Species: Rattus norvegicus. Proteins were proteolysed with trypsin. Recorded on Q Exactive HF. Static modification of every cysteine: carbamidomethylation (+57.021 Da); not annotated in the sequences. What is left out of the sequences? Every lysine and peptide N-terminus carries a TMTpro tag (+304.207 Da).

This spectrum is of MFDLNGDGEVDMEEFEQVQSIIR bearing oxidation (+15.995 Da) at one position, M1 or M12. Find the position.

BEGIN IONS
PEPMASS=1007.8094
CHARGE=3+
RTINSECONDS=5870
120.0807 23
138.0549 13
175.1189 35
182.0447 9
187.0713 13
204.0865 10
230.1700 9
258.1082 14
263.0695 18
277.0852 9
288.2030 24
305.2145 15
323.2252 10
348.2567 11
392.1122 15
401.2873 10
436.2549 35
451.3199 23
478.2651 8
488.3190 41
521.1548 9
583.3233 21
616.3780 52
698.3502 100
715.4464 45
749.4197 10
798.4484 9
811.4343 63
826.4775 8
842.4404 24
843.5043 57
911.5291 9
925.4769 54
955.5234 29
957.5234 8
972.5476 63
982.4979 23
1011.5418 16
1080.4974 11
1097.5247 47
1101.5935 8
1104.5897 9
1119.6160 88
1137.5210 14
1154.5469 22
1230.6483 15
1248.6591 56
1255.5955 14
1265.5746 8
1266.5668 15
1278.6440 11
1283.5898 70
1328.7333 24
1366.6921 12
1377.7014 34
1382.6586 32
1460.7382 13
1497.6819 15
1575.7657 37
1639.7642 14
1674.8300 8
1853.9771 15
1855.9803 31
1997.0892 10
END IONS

Modification site M12, peptide MFDLNGDGEVDM(ox)EEFEQVQSIIR. Judged by b3 at 698.3502, b4 at 811.4343 and b9 at 1283.5898, the fit is to M12 and not to M1.

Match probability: 99%
What each peak is:
175.1189  y1
288.2030  y2
401.2873  y3
488.3190  y4
616.3780  y5
715.4464  y6
843.5043  y7
972.5476  y8
1119.6160  y9
1248.6591  y10
1377.7014  y11
1639.7642  y13
436.2549  b1
583.3233  b2
698.3502  b3
811.4343  b4
925.4769  b5
982.4979  b6
1097.5247  b7
1154.5469  b8
1283.5898  b9
1382.6586  b10
1497.6819  b11
826.4775  y7-NH3
955.5234  y8-NH3
478.2651  y8-NH3++
1230.6483  y10-H2O
1460.7382  y12-CH4SO
1575.7657  y13-CH4SO
1674.8300  y14-CH4SO
1080.4974  b7-NH3
1137.5210  b8-NH3
1265.5746  b9-H2O
1266.5668  b9-NH3
1255.5955  a9
187.0713  int GE
258.1082  int EQ
263.0695  int DM(ox)
277.0852  int M(ox)E
392.1122  int DM(ox)E
521.1548  int DM(ox)EE
120.0807  imm(F)
305.2145  whole tag